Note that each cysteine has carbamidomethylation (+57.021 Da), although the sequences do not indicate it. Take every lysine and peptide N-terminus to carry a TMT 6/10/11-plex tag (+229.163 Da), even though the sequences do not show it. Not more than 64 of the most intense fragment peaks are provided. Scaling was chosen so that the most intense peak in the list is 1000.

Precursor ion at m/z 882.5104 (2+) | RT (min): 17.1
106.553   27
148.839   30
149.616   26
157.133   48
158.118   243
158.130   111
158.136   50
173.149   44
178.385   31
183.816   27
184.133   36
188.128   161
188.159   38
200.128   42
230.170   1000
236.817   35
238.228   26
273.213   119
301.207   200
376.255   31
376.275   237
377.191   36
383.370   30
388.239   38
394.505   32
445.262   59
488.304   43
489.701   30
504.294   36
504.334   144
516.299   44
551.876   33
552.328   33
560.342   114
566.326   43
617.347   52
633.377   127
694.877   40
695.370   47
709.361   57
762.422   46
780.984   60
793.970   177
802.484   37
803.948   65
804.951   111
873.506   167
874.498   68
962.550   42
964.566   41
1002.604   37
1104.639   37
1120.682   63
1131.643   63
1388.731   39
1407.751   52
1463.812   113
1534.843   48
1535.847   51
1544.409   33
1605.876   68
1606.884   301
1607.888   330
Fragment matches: {"230.170": "whole tag", "273.213": "a(1)", "301.207": "b(1)", "376.275": "y(1)", "388.239": "b(2)", "445.262": "b(3)", "488.304": "a(4)", "504.334": "y(2)", "516.299": "b(4)", "560.342": "y(5)^2", "566.326": "b(7)^2", "633.377": "y(3)", "694.877": "b(9)^2", "762.422": "y(4)", "873.506": "prec-18^2", "1002.604": "b(6)", "1131.643": "b(7)", "1388.731": "b(9)", "1463.812": "y(9)"}
Sequence: ASGAEKEEQK
Est. probability: 0.99
Formula: C67[13C]12H133N16[15N]3O25
Theoretical neutral mass: 1763.0034 Da
Error: +1.6 ppm
Explained intensity: 47%
Cleavages seen: 9 of 9
Protein match: GTPase IMAP family member 4 (Gimap4, Q99JY3)
Protein positions: 193-202

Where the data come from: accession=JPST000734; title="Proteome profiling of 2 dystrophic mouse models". Organism of origin: Mus musculus. Experimental condition: strain: C57BL/6 background; material: tibialis anterior muscle; health: mixed: healthy and Duchenne muscular dystrophy models; multiplexed genotypes: wild type, mdx, mdx52 (3 mice each); fraction: IEF fraction 72. Proteolysis: trypsin. Acquisition: HCD on Q Exactive.